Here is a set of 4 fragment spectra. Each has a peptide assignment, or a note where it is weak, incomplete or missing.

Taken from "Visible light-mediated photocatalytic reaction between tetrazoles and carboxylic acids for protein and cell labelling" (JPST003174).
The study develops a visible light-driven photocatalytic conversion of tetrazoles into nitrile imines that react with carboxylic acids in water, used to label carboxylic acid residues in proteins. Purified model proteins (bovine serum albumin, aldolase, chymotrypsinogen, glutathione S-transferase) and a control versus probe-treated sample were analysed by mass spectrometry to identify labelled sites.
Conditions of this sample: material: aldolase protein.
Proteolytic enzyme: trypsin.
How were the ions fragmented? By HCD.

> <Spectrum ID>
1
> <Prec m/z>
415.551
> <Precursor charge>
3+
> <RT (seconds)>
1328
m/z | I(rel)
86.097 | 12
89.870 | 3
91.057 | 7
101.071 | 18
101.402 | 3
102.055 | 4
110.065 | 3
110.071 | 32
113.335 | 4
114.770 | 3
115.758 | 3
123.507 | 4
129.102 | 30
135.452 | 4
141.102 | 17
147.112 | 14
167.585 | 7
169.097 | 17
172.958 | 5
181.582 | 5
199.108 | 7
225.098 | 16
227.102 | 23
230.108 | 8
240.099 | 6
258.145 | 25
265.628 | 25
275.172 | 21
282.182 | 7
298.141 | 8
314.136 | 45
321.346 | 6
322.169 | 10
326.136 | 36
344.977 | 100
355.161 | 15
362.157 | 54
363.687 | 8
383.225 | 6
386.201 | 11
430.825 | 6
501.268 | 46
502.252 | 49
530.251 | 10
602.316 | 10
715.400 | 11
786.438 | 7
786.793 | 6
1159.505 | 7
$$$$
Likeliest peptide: HSHPALTPEQK
Estimated confidence: 99%
Modified residues: none | Elemental formula: C54H85N17O17 | Order not shown by the fragments: H1-S2, P8-E9
Peak annotations: imm. L/I 86.10 | imm. Q 101.07 | imm. E 102.06 | imm. H 110.07 | y1-H2O 129.10 | internal-PA-CO 141.10 | y1 147.11 | internal-PA 169.10 | b3^2 181.58 | internal-TP 199.11 | b2 225.10 | internal-PE 227.10 | b4^2 230.11 | y2-NH3 258.15 | b5^2 265.63 | y2 275.17 | internal-PAL 282.18 | b6^2 322.17 | internal-PEQ 355.16 | b3 362.16 | b7-H2O^2 363.69 | y3-H2O 386.20 | y4 501.27 | a5 502.25 | b5 530.25 | y5 602.32 | y6 715.40 | y7 786.44

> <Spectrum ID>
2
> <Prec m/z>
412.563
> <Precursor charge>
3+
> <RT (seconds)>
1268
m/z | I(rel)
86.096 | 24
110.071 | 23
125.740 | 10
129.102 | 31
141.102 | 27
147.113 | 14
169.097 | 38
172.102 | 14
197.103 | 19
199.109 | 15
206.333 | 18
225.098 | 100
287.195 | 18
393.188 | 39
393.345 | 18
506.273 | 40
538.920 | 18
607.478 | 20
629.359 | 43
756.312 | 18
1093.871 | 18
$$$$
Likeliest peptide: SHPALTPEQKK
Estimated confidence: 99%
Modified residues: none | Elemental formula: C54H90N16O17 | Order not shown by the fragments: S1-H2, P3-A4, P7-K10
Peak annotations: imm. L/I 86.10 | imm. H 110.07 | y1-H2O 129.10 | internal-PA-CO 141.10 | y1 147.11 | internal-PA 169.10 | a2 197.10 | internal-TP 199.11 | b2 225.10 | b4 393.19 | b5 506.27 | y5 629.36

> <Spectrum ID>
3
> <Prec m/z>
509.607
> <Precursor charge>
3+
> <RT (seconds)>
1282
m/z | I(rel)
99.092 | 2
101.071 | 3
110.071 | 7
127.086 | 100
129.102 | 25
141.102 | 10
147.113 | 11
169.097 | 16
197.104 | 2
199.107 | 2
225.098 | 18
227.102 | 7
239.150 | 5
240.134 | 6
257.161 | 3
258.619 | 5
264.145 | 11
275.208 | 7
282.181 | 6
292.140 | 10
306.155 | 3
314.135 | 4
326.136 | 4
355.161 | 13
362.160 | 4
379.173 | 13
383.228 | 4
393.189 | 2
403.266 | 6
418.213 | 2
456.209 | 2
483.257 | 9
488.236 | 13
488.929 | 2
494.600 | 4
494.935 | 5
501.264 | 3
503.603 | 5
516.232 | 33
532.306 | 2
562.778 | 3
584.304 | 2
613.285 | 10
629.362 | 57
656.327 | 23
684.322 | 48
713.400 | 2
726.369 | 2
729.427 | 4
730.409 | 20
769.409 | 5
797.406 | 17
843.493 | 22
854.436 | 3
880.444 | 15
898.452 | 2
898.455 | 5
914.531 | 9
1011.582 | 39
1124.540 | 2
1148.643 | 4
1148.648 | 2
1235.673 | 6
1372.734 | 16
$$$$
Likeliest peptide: [Carbamidomethyl]-PHSHPALTPEQKK
Estimated confidence: 75%
Next best: PH[Carbamidomethyl]SHPALTPEQKK (15%)
Peak annotations under the best match: imm. Q 101.07 | imm. H 110.07 | a1 127.09 | y1-H2O 129.10 | internal-PA-CO 141.10 | y1 147.11 | internal-PA 169.10 | internal-HS-CO 197.10 | internal-TP 199.11 | internal-HS 225.10 | internal-PE 227.10 | internal-QK 257.16 | b4^2 258.62 | a2 264.15 | y2 275.21 | internal-PAL 282.18 | b2 292.14 | internal-HPA 306.16 | internal-PEQ 355.16 | internal-HSH 362.16 | b3 379.17 | internal-PALT 383.23 | internal-SHPA 393.19 | y3 403.27 | internal-TPEQ 456.21 | internal-PEQK 483.26 | a4 488.24 | precursor-H2O^3 503.60 | b4 516.23 | y4 532.31 | b10^2 562.78 | b5 613.29 | y5 629.36 | a6 656.33 | b6 684.32 | y6 730.41 | a7 769.41 | b7 797.41 | y7 843.49 | b8-H2O 880.44 | b8 898.45 | y8 914.53 | y9 1011.58 | b10 1124.54 | y10 1148.64 | y11 1235.67 | y12 1372.73

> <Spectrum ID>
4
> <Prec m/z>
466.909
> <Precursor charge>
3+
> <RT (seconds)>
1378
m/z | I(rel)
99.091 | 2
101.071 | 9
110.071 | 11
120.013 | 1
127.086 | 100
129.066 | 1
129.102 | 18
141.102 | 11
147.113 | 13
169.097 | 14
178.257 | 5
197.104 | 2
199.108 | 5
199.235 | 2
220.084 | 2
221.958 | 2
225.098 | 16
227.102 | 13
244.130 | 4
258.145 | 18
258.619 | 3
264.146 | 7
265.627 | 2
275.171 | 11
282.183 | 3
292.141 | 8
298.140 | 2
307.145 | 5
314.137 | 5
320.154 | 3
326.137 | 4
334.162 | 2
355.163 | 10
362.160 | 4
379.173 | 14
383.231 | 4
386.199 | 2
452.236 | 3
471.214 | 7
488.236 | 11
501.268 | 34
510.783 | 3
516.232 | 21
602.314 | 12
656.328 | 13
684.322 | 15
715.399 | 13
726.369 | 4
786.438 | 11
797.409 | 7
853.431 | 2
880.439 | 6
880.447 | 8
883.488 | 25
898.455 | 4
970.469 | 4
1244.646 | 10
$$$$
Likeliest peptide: [Carbamidomethyl]-PHSHPALTPEQK
Estimated confidence: 70%
Next best: PH[Carbamidomethyl]SHPALTPEQK (15%)
Peak annotations under the best match: imm. Q 101.07 | imm. H 110.07 | a1 127.09 | y1-H2O 129.10 | internal-PA-CO 141.10 | y1 147.11 | internal-PA 169.10 | internal-HS-CO 197.10 | internal-TP 199.11 | internal-HS 225.10 | internal-PE 227.10 | y2-NH3 258.15 | b4^2 258.62 | a2 264.15 | y2 275.17 | internal-PAL 282.18 | b2 292.14 | b5-H2O^2 298.14 | b5^2 307.15 | internal-PEQ 355.16 | internal-HSH 362.16 | b3 379.17 | internal-PALT 383.23 | y3-H2O 386.20 | a4 488.24 | y4 501.27 | y9^2 510.78 | b4 516.23 | y5 602.31 | a6 656.33 | b6 684.32 | y6 715.40 | y7 786.44 | b7 797.41 | b8-H2O 880.44 | y8 883.49 | b8 898.46 | y11 1244.65